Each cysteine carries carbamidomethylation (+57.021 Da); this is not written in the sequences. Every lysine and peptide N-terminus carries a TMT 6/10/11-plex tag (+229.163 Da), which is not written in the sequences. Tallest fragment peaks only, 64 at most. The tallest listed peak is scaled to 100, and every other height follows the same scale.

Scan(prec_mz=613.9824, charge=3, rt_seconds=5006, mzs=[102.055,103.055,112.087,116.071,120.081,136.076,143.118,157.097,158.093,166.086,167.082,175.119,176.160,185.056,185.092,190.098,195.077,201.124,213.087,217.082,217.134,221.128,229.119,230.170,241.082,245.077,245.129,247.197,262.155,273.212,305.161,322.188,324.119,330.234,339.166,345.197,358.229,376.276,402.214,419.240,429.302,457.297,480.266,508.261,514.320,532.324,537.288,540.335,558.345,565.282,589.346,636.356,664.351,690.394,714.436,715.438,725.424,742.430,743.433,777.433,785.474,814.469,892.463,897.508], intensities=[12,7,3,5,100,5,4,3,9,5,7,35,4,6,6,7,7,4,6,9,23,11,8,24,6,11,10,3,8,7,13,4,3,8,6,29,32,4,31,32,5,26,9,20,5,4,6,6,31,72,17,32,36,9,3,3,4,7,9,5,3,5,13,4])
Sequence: DYGVLDEETGIPFR
Match probability: 99%
Formula: C80[13C]4H127N18[15N]O27; Monoisotopic mass: 1838.9253 Da; Mass error: +0.0 ppm; Intensity explained: 69%; Backbone bonds with an ion: 12 of 13; Observed mass: 1838.925 Da; Order taken from the database: none
Peaks accounted for: y(1)+ at 175.12; y(2)+ at 322.19; y(3)+ at 419.24; y(4)+ at 532.32; y(5)+ at 589.35; y(6)+ at 690.39; b(1)+ at 345.20; b(2)+ at 508.26; b(3)+ at 565.28; b(4)+ at 664.35; b(5)+ at 777.43; b(6)+ at 892.46; y(1)-NH3+ at 158.09; y(2)-NH3+ at 305.16; y(3)-NH3+ at 402.21; a(2)+ at 480.27; a(3)+ at 537.29; a(4)+ at 636.36; int. GV at 157.10; int. LD-CO at 201.12; int. DE-CO at 217.08; int. PF-CO at 217.13; int. LD at 229.12; int. DE at 245.08; int. PF at 245.13; Imm-E at 102.06; Imm-R-NH3 at 112.09; Imm-F at 120.08; Imm-Y at 136.08; whole tag at 230.17

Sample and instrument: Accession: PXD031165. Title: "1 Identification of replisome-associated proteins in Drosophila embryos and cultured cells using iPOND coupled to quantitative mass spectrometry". The analysed material came from Drosophila melanogaster. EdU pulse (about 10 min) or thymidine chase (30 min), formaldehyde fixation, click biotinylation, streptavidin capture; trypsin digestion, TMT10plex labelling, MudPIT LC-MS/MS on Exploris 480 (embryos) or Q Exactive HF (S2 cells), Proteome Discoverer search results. Conditions of this sample: material: whole embryos; time: 3-5 h after egg laying (post-MZT); extract: iPOND streptavidin pull-down of EdU-labelled nascent chromatin; multiplexed conditions: EdU pulse and thymidine chase replicates. Digestion was done with trypsin. Ions fragmented via HCD.